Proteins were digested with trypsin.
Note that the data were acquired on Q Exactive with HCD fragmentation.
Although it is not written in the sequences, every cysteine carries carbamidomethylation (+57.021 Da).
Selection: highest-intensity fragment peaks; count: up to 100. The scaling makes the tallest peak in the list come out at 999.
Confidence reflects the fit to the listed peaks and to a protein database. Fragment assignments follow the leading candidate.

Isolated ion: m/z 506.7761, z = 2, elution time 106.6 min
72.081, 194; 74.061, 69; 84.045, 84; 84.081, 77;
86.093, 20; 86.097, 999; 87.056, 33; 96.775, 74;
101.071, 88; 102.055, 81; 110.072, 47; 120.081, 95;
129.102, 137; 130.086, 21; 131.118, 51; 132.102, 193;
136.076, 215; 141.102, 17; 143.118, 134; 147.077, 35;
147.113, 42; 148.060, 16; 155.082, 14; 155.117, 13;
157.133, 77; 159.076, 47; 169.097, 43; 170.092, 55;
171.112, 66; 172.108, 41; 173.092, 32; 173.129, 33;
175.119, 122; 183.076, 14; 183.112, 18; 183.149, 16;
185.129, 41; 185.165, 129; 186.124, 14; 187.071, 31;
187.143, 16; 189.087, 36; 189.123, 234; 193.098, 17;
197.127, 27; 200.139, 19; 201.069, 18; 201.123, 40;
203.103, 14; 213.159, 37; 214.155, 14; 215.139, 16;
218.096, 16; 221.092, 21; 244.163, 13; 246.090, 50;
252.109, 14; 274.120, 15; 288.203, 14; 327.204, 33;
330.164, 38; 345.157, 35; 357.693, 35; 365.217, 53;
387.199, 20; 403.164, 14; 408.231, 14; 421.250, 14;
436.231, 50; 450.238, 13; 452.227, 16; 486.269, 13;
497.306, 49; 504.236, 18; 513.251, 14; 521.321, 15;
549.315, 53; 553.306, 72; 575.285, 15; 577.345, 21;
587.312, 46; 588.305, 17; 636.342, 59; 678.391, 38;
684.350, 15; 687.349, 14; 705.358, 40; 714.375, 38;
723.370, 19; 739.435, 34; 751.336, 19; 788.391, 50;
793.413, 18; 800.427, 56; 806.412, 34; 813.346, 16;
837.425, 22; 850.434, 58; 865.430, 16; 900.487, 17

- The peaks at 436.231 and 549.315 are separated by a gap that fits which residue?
  The spacing of 113.084 matches leucine or isoleucine (L/I), whose residue mass is 113.084.

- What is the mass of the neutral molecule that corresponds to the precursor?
  From (m/z − 1.00728) × 2 we get 1011.538 Da.

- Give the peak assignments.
  Imm-T at 74.061, Imm-L/I at 86.097, Imm-N at 87.056, Imm-H at 110.072, y1+ at 132.102, a2+ at 157.133, y2-H2O+ at 171.112, b2+ at 185.129, y2+ at 189.123, y7++ at 357.693, b4+ at 436.231, int(NHLS) at 452.227, a5+ at 521.321, b5+ at 549.315, b6+ at 636.342, y7+ at 714.375, b8-H2O+ at 806.412

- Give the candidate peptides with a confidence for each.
  ALNHLSSTGL
Match confidence: 99%

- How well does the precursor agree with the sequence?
  Calc. m/z 506.7747, error +2.7 ppm.

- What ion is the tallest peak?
  That's Imm-L/I at m/z 86.097, in other words the immonium ion of leucine or isoleucine.

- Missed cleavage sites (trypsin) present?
  The peptide contains none.

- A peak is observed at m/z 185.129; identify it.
  m/z 185.129 is due to b2+, that is, the first 2 residues (AL), charge 1+.